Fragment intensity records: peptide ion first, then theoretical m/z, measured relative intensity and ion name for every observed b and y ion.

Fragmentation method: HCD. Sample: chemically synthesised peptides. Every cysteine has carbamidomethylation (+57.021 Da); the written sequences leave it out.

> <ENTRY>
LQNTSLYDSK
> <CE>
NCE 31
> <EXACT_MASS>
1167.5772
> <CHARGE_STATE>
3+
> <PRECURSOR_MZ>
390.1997
    625.319:6% <y5>
    512.235:50% <y4>
    464.225:6% <y8^2>
    356.193:6% <b3>
    349.172:31% <y3>
    242.150:23% <b2>
    234.145:100% <y2>
    147.113:27% <y1>

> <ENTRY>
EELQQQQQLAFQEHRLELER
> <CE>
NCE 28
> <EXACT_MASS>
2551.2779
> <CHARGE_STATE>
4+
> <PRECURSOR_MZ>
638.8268
    1027.032:5% <y16^2>
    1012.469:5% <b8>
    963.003:5% <y15^2>
    898.974:19% <y14^2>
    884.411:6% <b7>
    834.944:41% <y13^2>
    770.915:62% <y12^2>
    765.405:15% <y18^3>
    756.352:9% <b6>
    727.710:10% <y17^3>
    714.373:100% <y11^2>
    685.024:15% <y16^3>
    678.855:46% <y10^2>
    642.338:10% <y15^3>
    605.320:16% <y9^2>
    599.652:8% <y14^3>
    546.288:7% <y4>
    541.291:5% <y8^2>
    514.279:4% <y12^3>
    500.235:6% <b4>
    476.770:7% <y7^2>
    476.585:3% <y11^3>
    372.177:4% <b3>
    259.092:23% <b2>
    175.119:8% <y1>

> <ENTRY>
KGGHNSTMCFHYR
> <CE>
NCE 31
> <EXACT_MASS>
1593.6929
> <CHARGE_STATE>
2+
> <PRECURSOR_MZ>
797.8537
    1215.503:100% <y9>
    1101.460:70% <y8>
    1014.428:41% <y7>
    913.381:26% <y6>
    782.340:27% <y5>
    733.806:86% <y12^2>
    705.296:29% <y11^2>
    676.785:39% <y10^2>
    622.310:18% <y4>
    581.279:15% <b6>
    380.204:50% <b4>
    338.182:22% <y2>
    175.119:35% <y1>

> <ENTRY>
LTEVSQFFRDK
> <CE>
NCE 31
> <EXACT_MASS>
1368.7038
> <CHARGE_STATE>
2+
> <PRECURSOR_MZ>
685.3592
    1256.627:9% <y10>
    1223.605:4% <b10>
    1155.579:35% <y9>
    1108.579:2% <b9>
    1026.537:37% <y8>
    927.468:100% <y7>
    840.436:25% <y6>
    805.409:2% <b7>
    712.378:31% <y5>
    658.341:1% <b6>
    628.817:42% <y10^2>
    612.306:1% <b10^2>
    578.293:29% <y9^2>
    565.309:19% <y4>
    530.282:2% <b5>
    513.772:16% <y8^2>
    464.238:10% <y7^2>
    443.250:6% <b4>
    420.722:1% <y6^2>
    418.241:11% <y3>
    344.182:27% <b3>
    262.140:5% <y2>
    215.139:25% <b2>
    147.113:6% <y1>

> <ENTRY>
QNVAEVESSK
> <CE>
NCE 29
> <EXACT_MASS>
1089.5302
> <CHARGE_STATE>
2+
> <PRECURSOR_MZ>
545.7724
    962.479:10% <y9>
    944.432:1% <b9>
    848.436:33% <y8>
    749.368:100% <y7>
    678.330:55% <y6>
    549.288:44% <y5>
    542.257:1% <b5>
    450.219:23% <y4>
    424.722:3% <y8^2>
    413.214:1% <b4>
    375.187:1% <y7^2>
    342.177:10% <b3>
    321.177:22% <y3>
    243.109:22% <b2>
    234.145:8% <y2>
    147.113:5% <y1>

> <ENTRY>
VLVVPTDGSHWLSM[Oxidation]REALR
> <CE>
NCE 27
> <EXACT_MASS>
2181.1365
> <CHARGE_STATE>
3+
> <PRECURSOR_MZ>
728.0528
    1042.041:2% <y18^2>
    985.499:24% <y17^2>
    935.965:22% <y16^2>
    886.431:100% <y15^2>
    837.904:3% <y14^2>
    729.867:8% <y12^2>
    696.370:1% <b13^2>
    411.297:3% <b4>
    312.228:25% <b3>
    213.160:23% <b2>
    175.119:3% <y1>

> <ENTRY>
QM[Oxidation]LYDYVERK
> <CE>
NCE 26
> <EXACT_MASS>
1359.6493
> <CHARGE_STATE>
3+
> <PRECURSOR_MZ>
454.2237
    972.479:5% <y7>
    830.339:4% <b6>
    809.415:25% <y6>
    694.388:18% <y5>
    667.276:11% <b5>
    616.803:7% <y9^2>
    607.779:4% <b9^2>
    552.249:3% <b4>
    543.285:100% <y8^2>
    531.325:45% <y4>
    486.743:67% <y7^2>
    432.257:60% <y3>
    405.211:26% <y6^2>
    389.185:3% <b3>
    347.698:46% <y5^2>
    303.214:11% <y2>
    276.101:5% <b2>
    266.166:9% <y4^2>
    216.632:1% <y3^2>
    152.111:6% <y2^2>
    147.113:4% <y1>

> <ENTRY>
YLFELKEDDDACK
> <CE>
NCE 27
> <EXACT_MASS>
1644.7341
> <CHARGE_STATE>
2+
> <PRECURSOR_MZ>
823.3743
    1499.636:11% <b12>
    1369.594:25% <y11>
    1268.568:14% <b10>
    1222.526:34% <y10>
    1093.483:26% <y9>
    980.399:41% <y8>
    852.304:23% <y7>
    685.301:100% <y11^2>
    553.266:26% <b4>
    378.181:22% <y3>
    307.143:12% <y2>
    277.155:38% <b2>
    147.113:14% <y1>

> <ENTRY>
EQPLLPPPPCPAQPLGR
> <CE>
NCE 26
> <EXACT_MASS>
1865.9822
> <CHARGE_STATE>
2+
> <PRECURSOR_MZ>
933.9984
    1609.888:1% <y15>
    1399.751:3% <y13>
    1286.667:100% <y12>
    1189.615:8% <y11>
    1092.562:5% <y10>
    805.448:7% <y15^2>
    738.426:1% <y7>
    700.379:3% <y13^2>
    643.837:89% <y12^2>
    595.311:5% <y11^2>
    581.329:27% <b5>
    546.785:11% <y10^2>
    468.245:13% <b4>
    442.277:1% <y4>
    355.161:3% <b3>
    258.108:6% <b2>

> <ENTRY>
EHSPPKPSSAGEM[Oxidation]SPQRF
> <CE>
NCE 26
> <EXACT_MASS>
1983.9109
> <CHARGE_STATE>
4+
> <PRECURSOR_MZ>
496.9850
    781.366:3% <y6>
    719.817:5% <b14^2>
    676.301:18% <b13^2>
    634.331:41% <y5>
    607.285:2% <b17^3>
    602.783:61% <b12^2>
    547.299:100% <y4>
    544.600:1% <y15^3>
    538.262:14% <b11^2>
    509.751:8% <b10^2>
    484.219:3% <y8^2>
    480.214:3% <b14^3>
    455.708:1% <y7^2>
    451.203:26% <b13^3>
    451.194:26% <b4>
    450.246:10% <y3>
    430.717:1% <b8^2>
    402.191:3% <b12^3>
    391.187:5% <y6^2>
    354.141:12% <b3>
    338.674:4% <b6^2>
    322.187:5% <y2>
    317.669:9% <y5^2>
    274.153:37% <y4^2>
    267.109:23% <b2>
    226.119:1% <b6^3>
    166.086:4% <y1>

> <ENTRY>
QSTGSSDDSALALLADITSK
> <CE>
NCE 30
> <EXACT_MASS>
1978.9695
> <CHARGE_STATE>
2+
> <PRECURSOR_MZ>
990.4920
    1663.839:17% <y17>
    1606.817:20% <y16>
    1519.785:29% <y15>
    1432.753:39% <y14>
    1317.726:35% <y13>
    1202.699:37% <y12>
    1115.667:36% <y11>
    1044.630:53% <y10>
    931.546:100% <y9>
    860.509:82% <y8>
    747.425:88% <y7>
    634.341:96% <y6>
    563.304:60% <y5>
    448.277:33% <y4>
    335.193:57% <y3>
    234.145:45% <y2>
    216.098:32% <b2>
    147.113:15% <y1>

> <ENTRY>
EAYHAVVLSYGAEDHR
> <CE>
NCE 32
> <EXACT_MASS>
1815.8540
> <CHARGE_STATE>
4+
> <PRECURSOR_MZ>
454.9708
    934.401:18% <y8>
    847.369:14% <y7>
    770.383:9% <b7>
    684.306:100% <y6>
    671.315:12% <b6>
    627.284:24% <y5>
    572.246:9% <b5>
    556.247:28% <y4>
    524.246:5% <y9^2>
    501.209:4% <b4>
    467.704:21% <y8^2>
    427.205:15% <y3>
    424.188:28% <y7^2>
    342.657:30% <y6^2>
    314.146:7% <y5^2>
    312.178:81% <y2>
    278.627:2% <y4^2>
    251.108:11% <b4^2>
    201.087:2% <b2>
    175.119:24% <y1>

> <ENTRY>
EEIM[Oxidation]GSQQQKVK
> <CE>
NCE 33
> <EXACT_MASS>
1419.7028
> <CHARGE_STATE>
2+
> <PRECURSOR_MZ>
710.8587
    1049.541:34% <y9>
    902.505:100% <y8>
    581.816:50% <y10^2>
    525.274:43% <y9^2>
    374.276:19% <y3>
    259.092:59% <b2>
    246.181:29% <y2>
    147.113:26% <y1>

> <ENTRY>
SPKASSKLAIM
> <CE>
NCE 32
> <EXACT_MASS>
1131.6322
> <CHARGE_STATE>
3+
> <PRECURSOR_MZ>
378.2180
    870.504:6% <b9>
    799.467:6% <b8>
    686.383:17% <b7>
    471.256:10% <b5>
    435.756:17% <b9^2>
    400.237:8% <b8^2>
    384.224:25% <b4>
    313.187:9% <b3>
    185.092:15% <b2>
    157.097:30% <b3^2>
    150.058:100% <y1>